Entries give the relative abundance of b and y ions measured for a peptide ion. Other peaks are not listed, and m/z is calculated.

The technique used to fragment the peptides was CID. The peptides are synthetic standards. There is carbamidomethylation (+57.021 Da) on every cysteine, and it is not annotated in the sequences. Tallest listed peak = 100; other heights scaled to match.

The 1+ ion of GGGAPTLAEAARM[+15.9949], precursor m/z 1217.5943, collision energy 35
464.229	13	y4+
554.293	2	b7+
593.271	1	y5+
625.330	3	b8+
754.373	4	b9+
777.392	2	y7+
825.410	6	b10+
878.440	8	y8+
896.447	13	b11+
975.493	6	y9+
1046.530	5	y10+
1052.548	100	b12+
1103.551	20	y11+

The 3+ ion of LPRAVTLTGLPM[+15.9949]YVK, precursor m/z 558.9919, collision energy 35
327.170	17	y5++
367.245	2	b3+
376.245	6	b7++
383.712	5	y6++
409.245	2	y3+
412.223	8	y7++
426.769	22	b8++
455.279	18	b9++
462.747	16	y8++
511.821	61	b10++
519.289	4	y9++
537.351	6	b5+
633.866	2	b12++
638.398	8	b6+
653.333	100	y5+
715.397	3	b13++
751.482	12	b7+
764.931	17	b14++
766.417	14	y6+
781.442	1	y14++
823.438	29	y7+
852.530	4	b8+
909.552	10	b9+
924.486	9	y8+
1022.636	4	b10+

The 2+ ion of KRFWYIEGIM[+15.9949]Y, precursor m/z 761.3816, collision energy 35
285.203	6	b2+
329.117	58	y2+
432.272	12	b3+
442.201	9	y3+
447.753	4	b6++
499.222	12	y4+
512.274	6	b7++
540.785	9	b8++
597.327	59	b9++
618.351	26	b4+
628.265	22	y5+
670.845	100	b10++
697.334	10	y10++
741.349	20	y6+
781.414	28	b5+
894.498	75	b6+
904.412	7	y7+
1023.541	78	b7+
1080.562	14	b8+
1090.491	7	y8+
1193.647	85	b9+
1237.560	1	y9+
1393.661	7	y10+

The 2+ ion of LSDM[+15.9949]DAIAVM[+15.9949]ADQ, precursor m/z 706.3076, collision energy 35
262.103	2	y2+
333.140	3	y3+
463.186	2	b4+
480.176	74	y4+
578.213	1	b5+
579.244	18	y5+
649.250	10	b6+
650.281	100	y6+
762.334	96	b7+
763.365	41	y7+
833.371	18	b8+
834.403	7	y8+
932.439	93	b9+
1079.475	7	b10+
1150.512	3	b11+
1265.539	5	b12+

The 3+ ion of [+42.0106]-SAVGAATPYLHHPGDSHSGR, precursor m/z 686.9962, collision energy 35
272.135	4	y5++
300.155	6	b3+
357.177	10	b4+
358.160	2	y7++
406.686	4	y8++
428.214	8	b5+
475.215	1	y9++
499.251	4	b6+
543.263	6	y5+
600.299	5	b7+
672.838	3	b13++
730.345	29	y13++
758.863	3	b15++
780.869	30	y14++
812.365	6	y8+
816.387	33	y15++
851.906	19	y16++
880.417	100	y17++
929.951	5	y18++
949.423	2	y9+